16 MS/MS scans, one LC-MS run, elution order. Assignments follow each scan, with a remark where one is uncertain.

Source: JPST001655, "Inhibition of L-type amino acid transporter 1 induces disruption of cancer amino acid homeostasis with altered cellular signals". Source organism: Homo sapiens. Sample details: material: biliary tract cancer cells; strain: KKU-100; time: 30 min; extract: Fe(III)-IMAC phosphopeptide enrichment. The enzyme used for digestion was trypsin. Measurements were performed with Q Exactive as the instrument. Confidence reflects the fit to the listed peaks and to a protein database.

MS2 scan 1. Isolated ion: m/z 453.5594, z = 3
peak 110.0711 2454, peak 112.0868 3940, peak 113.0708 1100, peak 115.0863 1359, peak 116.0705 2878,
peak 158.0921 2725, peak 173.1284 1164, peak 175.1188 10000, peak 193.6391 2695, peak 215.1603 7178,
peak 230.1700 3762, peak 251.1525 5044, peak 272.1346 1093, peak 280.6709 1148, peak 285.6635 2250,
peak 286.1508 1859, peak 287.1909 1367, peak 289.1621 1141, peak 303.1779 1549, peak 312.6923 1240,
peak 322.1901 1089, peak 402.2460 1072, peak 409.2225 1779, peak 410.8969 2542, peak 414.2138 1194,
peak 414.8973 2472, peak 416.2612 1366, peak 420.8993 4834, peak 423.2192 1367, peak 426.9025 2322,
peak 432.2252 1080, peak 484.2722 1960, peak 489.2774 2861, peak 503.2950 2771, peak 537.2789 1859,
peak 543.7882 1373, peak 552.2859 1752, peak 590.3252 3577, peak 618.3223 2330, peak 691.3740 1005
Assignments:
175.1188	y1+ +R
303.1779	y2+ +Q
416.2612	y3+ +L
503.2950	y4+ +S
590.3252	y5+ +S
691.3740	y6+ +T
193.6391	b1++ +(tmt)-R
251.1525	b2++ +D
158.0921	y1-NH3+
286.1508	y2-NH3+
484.2722	b2-NH3+
285.6635	b3-H3PO4++
423.2192	b6-H3PO4++
543.7882	b8-H3PO4++
420.8993	p-H3PO4+++
112.0868	imm. R-NH3
230.1700	tag ion
First choice: (tmt)-RDS(ph)TSSLQR, very strong

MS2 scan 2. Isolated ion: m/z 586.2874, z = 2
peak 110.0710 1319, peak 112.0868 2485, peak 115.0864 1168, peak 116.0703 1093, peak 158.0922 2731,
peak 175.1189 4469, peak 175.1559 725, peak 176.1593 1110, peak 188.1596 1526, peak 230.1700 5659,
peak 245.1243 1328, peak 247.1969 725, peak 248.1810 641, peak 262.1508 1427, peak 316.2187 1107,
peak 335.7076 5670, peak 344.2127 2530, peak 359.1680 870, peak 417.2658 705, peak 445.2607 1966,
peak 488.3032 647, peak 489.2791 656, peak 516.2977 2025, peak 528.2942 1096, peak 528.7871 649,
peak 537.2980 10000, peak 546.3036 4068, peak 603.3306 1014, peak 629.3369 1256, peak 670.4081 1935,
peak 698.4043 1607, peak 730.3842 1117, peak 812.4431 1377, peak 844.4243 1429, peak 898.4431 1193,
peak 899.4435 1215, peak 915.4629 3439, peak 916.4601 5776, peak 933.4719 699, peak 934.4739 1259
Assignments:
175.1189	y1+ +R
262.1508	y2+ +S
489.2791	y4+ +LN
344.2127	b1+ +(tmt)-N
445.2607	b2+ +T
516.2977	b3+ +A
158.0922	y1-NH3+
245.1243	y2-NH3+
359.1680	y3-NH3+
629.3369	y6-H3PO4+
730.3842	y7-H3PO4+
698.4043	b5-H3PO4+
812.4431	b6-H3PO4+
316.2187	a1+
417.2658	a2+
488.3032	a3+
537.2980	p-H3PO4++
112.0868	imm. R-NH3
230.1700	tag ion
First choice: (tmt)-NTAS(ph)LNSR, very strong

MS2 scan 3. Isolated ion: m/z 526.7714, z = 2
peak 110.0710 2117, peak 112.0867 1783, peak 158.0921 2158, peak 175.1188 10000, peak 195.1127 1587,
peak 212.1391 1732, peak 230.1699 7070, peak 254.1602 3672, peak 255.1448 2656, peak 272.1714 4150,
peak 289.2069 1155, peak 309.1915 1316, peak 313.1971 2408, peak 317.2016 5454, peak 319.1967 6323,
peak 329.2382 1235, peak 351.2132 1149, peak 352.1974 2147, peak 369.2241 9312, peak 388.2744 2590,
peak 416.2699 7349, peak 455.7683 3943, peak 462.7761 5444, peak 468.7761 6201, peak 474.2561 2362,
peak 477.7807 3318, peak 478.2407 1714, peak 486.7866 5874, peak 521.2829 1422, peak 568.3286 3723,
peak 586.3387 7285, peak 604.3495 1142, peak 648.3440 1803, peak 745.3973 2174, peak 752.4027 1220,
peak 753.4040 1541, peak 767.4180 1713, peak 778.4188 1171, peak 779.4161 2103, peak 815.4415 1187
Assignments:
175.1188	y1+ +R
272.1714	y2+ +P
369.2241	y3+ +P
317.2016	b1+ +(tmt)-S
416.2699	b2+ +V
158.0921	y1-NH3+
254.1602	y2-H2O+
255.1448	y2-NH3+
351.2132	y3-H2O+
352.1974	y3-NH3+
586.3387	b4-H3PO4+
289.2069	a1+
388.2744	a2+
477.7807	p-H3PO4++
195.1127	PP internal
112.0867	imm. R-NH3
230.1699	tag ion
First choice: (tmt)-SVST(ph)PPR, strong; (tmt)-SVS(ph)TPPR, very weak

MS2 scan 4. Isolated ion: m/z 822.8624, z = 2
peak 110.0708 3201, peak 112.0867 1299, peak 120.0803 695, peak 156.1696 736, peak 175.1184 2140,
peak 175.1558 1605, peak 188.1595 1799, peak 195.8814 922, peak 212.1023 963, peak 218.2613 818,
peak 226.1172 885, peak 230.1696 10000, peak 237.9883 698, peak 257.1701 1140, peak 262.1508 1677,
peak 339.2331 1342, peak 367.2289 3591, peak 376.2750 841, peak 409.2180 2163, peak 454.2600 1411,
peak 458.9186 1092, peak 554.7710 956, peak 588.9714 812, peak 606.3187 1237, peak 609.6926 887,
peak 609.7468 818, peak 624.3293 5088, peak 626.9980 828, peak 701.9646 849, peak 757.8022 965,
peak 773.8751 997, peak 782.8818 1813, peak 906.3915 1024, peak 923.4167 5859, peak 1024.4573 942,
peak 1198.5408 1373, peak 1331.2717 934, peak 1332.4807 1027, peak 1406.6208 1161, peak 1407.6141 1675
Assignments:
175.1184	y1+ +R
262.1508	y2+ +S
409.2180	y3+ +F
923.4167	y8+
1024.4573	y9+ +T
367.2289	b1+ +(tmt)-H
454.2600	b2+ +S
906.3915	y8-NH3+
624.3293	b4-H3PO4+
609.7468	b9-H2O++
339.2331	a1+
773.8751	p-H3PO4++
212.1023	PN internal
110.0708	imm. H
112.0867	imm. R-NH3
120.0803	imm. F
230.1696	tag ion
First choice: (tmt)-HSS(ph)TPNSSEFSR, weak; (tmt)-HSST(ph)PNSSEFSR, weak

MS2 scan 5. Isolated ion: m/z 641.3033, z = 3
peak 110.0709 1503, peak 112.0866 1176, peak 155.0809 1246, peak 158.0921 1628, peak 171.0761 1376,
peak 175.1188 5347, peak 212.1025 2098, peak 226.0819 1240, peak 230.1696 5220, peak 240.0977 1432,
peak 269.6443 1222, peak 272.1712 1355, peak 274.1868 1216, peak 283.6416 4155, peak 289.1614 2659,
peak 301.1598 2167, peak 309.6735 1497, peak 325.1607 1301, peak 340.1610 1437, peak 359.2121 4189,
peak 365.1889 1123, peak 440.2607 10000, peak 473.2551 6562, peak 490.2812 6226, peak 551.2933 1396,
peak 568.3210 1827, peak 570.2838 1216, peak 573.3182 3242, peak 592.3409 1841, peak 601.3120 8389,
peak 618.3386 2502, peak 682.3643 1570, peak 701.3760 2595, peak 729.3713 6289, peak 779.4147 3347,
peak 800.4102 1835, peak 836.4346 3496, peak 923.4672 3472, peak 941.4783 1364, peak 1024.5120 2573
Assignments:
175.1188	y1+ +R
274.1868	y2+ +V
359.2121	b1+ +(tmt)-E
473.2551	b2+ +N
601.3120	b3+ +Q
729.3713	b4+ +Q
800.4102	b5+ +A
158.0921	y1-NH3+
440.2607	y4-H3PO4+
568.3210	y5-H3PO4+
682.3643	y6-H3PO4+
779.4147	y7-H3PO4+
836.4346	y8-H3PO4+
923.4672	y9-H3PO4+
1024.5120	y10-H3PO4+
573.3182	a3+
701.3760	a4+
155.0809	GP internal
212.1025	PN internal
340.1610	PNQ internal
112.0866	imm. R-NH3
230.1696	tag ion
First choice: (tmt)-ENQQATSGPNQPS(ph)VR, very strong

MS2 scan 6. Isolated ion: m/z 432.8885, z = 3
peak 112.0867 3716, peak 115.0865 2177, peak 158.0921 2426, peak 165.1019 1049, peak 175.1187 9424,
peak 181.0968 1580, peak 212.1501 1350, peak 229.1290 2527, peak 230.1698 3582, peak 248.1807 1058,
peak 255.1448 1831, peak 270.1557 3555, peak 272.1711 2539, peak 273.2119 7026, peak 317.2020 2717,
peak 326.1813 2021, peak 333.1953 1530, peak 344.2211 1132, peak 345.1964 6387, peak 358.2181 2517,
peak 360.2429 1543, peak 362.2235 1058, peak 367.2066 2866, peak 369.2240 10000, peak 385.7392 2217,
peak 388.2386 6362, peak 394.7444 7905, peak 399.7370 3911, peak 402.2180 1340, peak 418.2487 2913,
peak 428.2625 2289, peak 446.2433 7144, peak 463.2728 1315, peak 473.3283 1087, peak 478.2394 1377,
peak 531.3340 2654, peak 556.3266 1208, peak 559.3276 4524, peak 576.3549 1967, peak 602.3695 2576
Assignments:
175.1187	y1+ +R
317.2020	b1+ +(tmt)-S
388.2386	b2+ +A
556.3266	b4+ +PA
158.0921	y1-NH3+
428.2625	y4-H3PO4+
360.2429	a2+
112.0867	imm. R-NH3
230.1698	tag ion
First choice: (tmt)-SAPASQAS(ph)LR, moderate; (tmt)-SAPAS(ph)QASLR, very weak

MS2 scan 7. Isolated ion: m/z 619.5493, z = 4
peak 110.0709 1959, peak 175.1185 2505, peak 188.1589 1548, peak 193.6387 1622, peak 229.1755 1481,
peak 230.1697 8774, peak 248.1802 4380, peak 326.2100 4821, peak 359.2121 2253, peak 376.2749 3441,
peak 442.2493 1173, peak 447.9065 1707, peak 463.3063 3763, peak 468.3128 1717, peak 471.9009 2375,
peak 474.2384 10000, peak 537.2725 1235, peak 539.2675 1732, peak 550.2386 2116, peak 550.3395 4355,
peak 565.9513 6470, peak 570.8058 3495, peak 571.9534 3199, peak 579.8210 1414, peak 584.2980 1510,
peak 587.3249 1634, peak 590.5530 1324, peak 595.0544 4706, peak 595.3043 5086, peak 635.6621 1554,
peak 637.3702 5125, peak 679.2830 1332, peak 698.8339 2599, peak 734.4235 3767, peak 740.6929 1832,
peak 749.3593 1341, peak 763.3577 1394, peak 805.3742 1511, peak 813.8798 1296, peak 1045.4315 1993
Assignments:
376.2749	y1+ +K(tmt)
463.3063	y2+ +S
550.3395	y3+ +S
637.3702	y4+ +S
734.4235	y5+ +P
359.2121	b1+ +(tmt)-E
474.2384	b2+ +D
587.3249	b3+ +L
595.0544	p-H3PO4++++
230.1697	tag ion
595.3043	p-H3PO4++++ isotope
First choice: (tmt)-EDLQSSRDRDET(ph)PSSSK(tmt), weak; (tmt)-EDLQS(ph)SRDRDETPSSSK(tmt), very weak; (tmt)-EDLQSS(ph)RDRDETPSSSK(tmt), very weak

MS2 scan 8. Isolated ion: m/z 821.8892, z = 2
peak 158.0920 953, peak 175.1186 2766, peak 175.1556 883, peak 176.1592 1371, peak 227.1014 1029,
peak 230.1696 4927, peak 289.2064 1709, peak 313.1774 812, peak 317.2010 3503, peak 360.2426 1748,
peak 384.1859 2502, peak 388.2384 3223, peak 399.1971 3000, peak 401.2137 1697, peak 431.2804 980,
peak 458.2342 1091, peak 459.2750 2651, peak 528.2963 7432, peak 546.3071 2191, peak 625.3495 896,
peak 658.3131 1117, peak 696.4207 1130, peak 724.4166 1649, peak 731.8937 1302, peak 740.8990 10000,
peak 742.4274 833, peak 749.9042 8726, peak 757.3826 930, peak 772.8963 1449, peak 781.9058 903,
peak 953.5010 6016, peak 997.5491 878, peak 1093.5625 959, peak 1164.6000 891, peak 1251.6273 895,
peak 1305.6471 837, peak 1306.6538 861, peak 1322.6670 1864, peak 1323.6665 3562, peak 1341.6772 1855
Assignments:
175.1186	y1+ +R
401.2137	y3+ +PE
317.2010	b1+ +(tmt)-S
388.2384	b2+ +A
459.2750	b3+ +A
546.3071	b4+ +S
742.4274	b6+ +PV
158.0920	y1-NH3+
384.1859	y3-NH3+
528.2963	b4-H2O+
625.3495	b5-H2O+
724.4166	b6-H2O+
997.5491	b9-H3PO4+
289.2064	a1+
360.2426	a2+
431.2804	a3+
772.8963	p-H3PO4++
227.1014	PE internal
230.1696	tag ion
First choice: (tmt)-SAASPVVS(ph)SM(ox)PER, weak; (tmt)-SAASPVVSS(ph)M(ox)PER, very weak; (tmt)-SAAS(ph)PVVSSM(ox)PER, very weak

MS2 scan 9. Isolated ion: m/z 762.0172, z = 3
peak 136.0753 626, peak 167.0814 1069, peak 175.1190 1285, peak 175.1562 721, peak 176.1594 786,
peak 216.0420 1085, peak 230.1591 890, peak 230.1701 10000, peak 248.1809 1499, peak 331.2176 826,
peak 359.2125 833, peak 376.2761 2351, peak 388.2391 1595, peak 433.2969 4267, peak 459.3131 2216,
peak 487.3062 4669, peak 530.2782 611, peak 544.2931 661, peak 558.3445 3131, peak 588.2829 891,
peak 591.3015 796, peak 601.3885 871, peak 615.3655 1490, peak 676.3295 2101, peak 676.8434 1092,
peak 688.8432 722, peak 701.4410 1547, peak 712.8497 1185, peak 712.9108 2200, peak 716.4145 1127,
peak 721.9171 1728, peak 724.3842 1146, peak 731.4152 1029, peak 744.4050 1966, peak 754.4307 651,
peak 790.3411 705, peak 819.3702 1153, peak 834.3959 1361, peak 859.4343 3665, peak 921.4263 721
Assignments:
376.2761	y1+ +K(tmt)
433.2969	y2+ +G
676.3295	y3+ +Y(ph)
834.3959	y5+ +GT
921.4263	y6+ +S
331.2176	b1+ +(tmt)-T
388.2391	b2+ +G
487.3062	b3+ +V
558.3445	b4+ +A
615.3655	b5+ +G
744.4050	b6+ +E
859.4343	b7+ +D
459.3131	a3+
716.4145	a6+
136.0753	imm. Y
216.0420	imm. Y(ph)
230.1701	tag ion
First choice: (tmt)-TGVAGEDM(ox)QDNSGTY(ph)GK(tmt), strong

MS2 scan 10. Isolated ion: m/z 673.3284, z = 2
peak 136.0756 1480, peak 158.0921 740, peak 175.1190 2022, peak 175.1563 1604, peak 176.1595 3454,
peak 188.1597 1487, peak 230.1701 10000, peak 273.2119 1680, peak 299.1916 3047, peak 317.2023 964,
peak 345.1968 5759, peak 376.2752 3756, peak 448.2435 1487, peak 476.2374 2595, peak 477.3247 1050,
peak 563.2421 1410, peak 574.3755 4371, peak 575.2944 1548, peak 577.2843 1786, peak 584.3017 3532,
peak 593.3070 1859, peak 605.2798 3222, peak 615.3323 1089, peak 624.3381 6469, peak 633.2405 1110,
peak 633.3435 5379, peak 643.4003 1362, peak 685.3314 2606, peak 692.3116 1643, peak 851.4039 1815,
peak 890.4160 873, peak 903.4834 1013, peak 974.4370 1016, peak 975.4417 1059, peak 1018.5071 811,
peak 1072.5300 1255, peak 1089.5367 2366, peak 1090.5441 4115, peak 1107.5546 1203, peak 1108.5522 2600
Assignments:
376.2752	y1+ +K(tmt)
477.3247	y2+ +T
574.3755	y3+ +P
345.1968	b1+ +(tmt)-D
476.2374	b2+ +M
605.2798	b3+ +E
643.4003	y4-H3PO4+
903.4834	y6-H3PO4+
317.2023	a1+
448.2435	a2+
577.2843	a3+
624.3381	p-H3PO4++
230.1701	tag ion
First choice: (tmt)-DMES(ph)PTK(tmt), very strong

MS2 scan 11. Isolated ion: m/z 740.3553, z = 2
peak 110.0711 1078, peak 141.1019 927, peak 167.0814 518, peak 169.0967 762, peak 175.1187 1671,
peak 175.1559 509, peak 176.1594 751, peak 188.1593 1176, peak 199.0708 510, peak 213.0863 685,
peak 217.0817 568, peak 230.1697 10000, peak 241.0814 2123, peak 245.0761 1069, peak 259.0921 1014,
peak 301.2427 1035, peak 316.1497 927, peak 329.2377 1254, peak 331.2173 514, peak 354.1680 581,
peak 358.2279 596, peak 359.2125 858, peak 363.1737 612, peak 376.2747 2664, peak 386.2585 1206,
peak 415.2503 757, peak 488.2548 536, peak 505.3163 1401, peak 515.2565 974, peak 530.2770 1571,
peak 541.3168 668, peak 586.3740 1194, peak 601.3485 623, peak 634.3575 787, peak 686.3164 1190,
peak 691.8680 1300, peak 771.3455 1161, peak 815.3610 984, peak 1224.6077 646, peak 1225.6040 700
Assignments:
175.1187	y1+ +R
515.2565	y5+
329.2377	b1+ +(tmt)-V
386.2585	b2+ +G
586.3740	b4+ +LS
301.2427	a1+
230.1697	tag ion
First choice: (tmt)-VGLSPDS(ph)PAGDR, strong

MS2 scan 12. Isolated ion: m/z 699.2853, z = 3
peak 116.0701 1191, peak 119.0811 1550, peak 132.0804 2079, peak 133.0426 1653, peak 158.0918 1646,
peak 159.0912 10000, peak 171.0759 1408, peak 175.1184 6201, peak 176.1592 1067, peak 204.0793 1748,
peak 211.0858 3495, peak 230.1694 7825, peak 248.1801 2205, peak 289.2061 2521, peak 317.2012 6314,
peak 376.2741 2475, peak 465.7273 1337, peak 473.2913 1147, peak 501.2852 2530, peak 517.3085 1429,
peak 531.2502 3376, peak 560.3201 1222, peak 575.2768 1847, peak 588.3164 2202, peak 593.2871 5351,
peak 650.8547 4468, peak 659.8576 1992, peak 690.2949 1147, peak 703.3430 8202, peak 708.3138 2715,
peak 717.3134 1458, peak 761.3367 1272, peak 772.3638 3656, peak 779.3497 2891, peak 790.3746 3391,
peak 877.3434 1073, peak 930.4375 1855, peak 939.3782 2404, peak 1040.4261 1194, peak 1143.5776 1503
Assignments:
175.1184	y1+ +R
593.2871	y5+
708.3138	y6+ +D
779.3497	y7+ +A
939.3782	y8+ +C(cam)
317.2012	b1+ +(tmt)-S
501.2852	b3+ +PS
588.3164	b4+ +S
703.3430	b5+ +D
790.3746	b6+ +S
158.0918	y1-NH3+
575.2768	y5-H2O+
761.3367	y7-H2O+
772.3638	b6-H2O+
289.2061	a1+
473.2913	a3+
560.3201	a4+
133.0426	imm. C(cam)
159.0912	imm. W
230.1694	tag ion
First choice: (tmt)-SPSSDSWT(ph)C(cam)ADTSTER, weak; (tmt)-SPSSDS(ph)WTC(cam)ADTSTER, weak

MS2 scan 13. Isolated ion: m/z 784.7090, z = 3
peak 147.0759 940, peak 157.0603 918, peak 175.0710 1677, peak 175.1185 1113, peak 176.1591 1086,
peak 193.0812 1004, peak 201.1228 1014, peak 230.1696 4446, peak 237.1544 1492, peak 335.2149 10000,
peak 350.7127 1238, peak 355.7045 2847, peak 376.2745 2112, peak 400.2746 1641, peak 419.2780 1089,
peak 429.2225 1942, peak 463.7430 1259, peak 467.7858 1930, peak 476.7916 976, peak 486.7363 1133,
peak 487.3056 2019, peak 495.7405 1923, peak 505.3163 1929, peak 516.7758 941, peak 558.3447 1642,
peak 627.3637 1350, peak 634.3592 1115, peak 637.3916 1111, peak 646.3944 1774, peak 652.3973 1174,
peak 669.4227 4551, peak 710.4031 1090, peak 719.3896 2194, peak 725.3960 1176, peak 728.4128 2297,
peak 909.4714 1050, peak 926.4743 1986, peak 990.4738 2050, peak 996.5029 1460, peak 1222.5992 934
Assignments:
376.2745	y1+ +K(tmt)
505.3163	y2+ +E
634.3592	y3+ +E
909.4714	y6+ +SST
996.5029	y7+ +S
1222.5992	y9+ +PE
237.1544	b2++ +(tmt)-SR
487.3056	y2-H2O+
669.4227	b4-H3PO4+
335.2149	b4-H3PO4++
516.7758	b7-H3PO4++
230.1696	tag ion
First choice: (tmt)-SRLT(ph)PVS(ph)PESSSTEEK(tmt), strong

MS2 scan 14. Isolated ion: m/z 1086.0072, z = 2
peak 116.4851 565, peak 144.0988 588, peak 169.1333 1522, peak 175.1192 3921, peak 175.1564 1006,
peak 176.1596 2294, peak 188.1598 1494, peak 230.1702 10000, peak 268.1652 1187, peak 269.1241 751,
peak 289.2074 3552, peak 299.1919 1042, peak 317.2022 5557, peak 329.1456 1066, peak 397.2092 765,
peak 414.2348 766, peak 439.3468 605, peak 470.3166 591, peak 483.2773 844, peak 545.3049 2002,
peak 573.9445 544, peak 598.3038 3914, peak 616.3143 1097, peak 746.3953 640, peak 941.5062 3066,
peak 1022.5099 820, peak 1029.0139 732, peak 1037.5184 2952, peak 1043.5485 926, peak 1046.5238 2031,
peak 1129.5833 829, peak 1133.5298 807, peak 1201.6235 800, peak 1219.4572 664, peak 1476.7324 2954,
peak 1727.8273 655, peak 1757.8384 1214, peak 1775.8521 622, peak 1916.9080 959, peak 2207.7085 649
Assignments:
175.1192	y1+ +R
545.3049	y4+ +QIE
941.5062	y8+
1129.5833	y10+ +ST
317.2022	b1+ +(tmt)-S
616.3143	b4+ +PSD
483.2773	b3-H2O+
598.3038	b4-H2O+
289.2074	a1+
268.1652	PVA internal
329.1456	AEQ internal
397.2092	PVAE internal
230.1702	tag ion
First choice: (tmt)-SPSDS(ph)STASTPVAEQIER, weak; (tmt)-SPSDSS(ph)TASTPVAEQIER, very weak; (tmt)-SPS(ph)DSSTASTPVAEQIER, very weak; (tmt)-SPSDSST(ph)ASTPVAEQIER, very weak

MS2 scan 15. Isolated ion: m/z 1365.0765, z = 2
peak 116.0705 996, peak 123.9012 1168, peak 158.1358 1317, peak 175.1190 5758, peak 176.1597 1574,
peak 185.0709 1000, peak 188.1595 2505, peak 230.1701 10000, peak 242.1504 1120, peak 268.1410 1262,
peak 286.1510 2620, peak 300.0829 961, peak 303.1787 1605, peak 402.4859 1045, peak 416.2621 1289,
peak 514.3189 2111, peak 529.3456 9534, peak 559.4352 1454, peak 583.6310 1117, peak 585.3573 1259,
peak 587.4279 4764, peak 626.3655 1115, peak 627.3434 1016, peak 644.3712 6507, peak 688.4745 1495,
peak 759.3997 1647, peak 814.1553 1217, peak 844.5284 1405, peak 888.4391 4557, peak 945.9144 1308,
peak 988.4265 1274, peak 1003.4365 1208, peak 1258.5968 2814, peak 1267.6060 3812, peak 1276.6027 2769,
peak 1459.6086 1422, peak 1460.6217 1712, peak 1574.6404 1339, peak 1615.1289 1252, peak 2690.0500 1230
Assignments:
175.1190	y1+ +R
303.1787	y2+ +Q
416.2621	y3+ +L
529.3456	y4+ +L
644.3712	y5+ +D
759.3997	y6+ +D
888.4391	y7+ +E
587.4279	b1+ +(tmt)-K(tmt)
688.4745	b2+ +T
286.1510	y2-NH3+
626.3655	y5-H2O+
627.3434	y5-NH3+
1459.6086	y12-H3PO4+
1574.6404	y13-H3PO4+
844.5284	b4-H3PO4+
559.4352	a1+
242.1504	LQ internal
230.1701	tag ion
1460.6217	y12-H3PO4+ isotope
First choice: (tmt)-K(tmt)TSS(ph)DDES(ph)EEDEDDLLQR, moderate; (tmt)-K(tmt)TS(ph)SDDES(ph)EEDEDDLLQR, very weak

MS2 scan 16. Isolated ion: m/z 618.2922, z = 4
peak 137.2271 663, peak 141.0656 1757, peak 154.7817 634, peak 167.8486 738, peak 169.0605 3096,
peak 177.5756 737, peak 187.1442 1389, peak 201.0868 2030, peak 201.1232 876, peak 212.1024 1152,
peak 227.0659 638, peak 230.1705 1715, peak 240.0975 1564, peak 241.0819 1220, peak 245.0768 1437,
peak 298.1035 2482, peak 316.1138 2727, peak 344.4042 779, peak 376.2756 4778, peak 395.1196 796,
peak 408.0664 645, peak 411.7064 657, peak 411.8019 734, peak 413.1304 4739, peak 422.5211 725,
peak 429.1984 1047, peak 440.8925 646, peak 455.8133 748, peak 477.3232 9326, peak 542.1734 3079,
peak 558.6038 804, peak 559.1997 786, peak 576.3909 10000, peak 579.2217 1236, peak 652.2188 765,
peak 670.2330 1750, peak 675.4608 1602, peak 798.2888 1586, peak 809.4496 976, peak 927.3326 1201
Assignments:
376.2756	y1+ +K(tmt)
477.3232	y2+ +T
576.3909	y3+ +V
675.4608	y4+ +V
169.0605	b2-H3PO4+
298.1035	b3-H3PO4+
413.1304	b4-H3PO4+
542.1734	b5-H3PO4+
670.2330	b6-H3PO4+
798.2888	b7-H3PO4+
927.3326	b8-H3PO4+
201.0868	AE internal
201.1232	VT internal
227.0659	ED-H2O internal
245.0768	ED internal
316.1138	AED internal
429.1984	IAED internal
230.1705	tag ion
First choice: (ac)-S(ph)GEDEQQEQTIAEDLVVTK(tmt), very strong